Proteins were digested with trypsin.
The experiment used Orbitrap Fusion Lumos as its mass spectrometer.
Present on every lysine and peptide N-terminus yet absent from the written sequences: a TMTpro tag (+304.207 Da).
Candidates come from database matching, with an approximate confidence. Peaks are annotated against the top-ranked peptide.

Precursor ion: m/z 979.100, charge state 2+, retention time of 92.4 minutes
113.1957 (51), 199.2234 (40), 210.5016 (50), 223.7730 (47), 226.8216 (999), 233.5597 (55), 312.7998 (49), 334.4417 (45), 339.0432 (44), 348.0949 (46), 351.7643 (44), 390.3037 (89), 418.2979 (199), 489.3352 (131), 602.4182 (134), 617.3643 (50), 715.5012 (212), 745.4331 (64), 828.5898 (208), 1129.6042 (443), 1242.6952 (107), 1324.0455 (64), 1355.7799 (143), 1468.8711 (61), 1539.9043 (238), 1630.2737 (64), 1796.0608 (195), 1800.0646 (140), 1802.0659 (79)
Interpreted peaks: 1129.60: y11, 1242.70: y12 +L, 1355.78: y13 +L, 1468.87: y14 +L, 1539.90: y15 +A, 418.30: b1 +I, 489.34: b2 +A, 602.42: b3 +L, 715.50: b4 +L, 828.59: b5 +L, 390.30: a1
Hits:
1) IALLLPLNGQAAVFGR	0.90
Mods: only the fixed ones | Calculated mass: 1956.1845 Da | Explained intensity: 48% | Bonds covered: 5 of 15 | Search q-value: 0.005 | Neutral mass: 1956.185 Da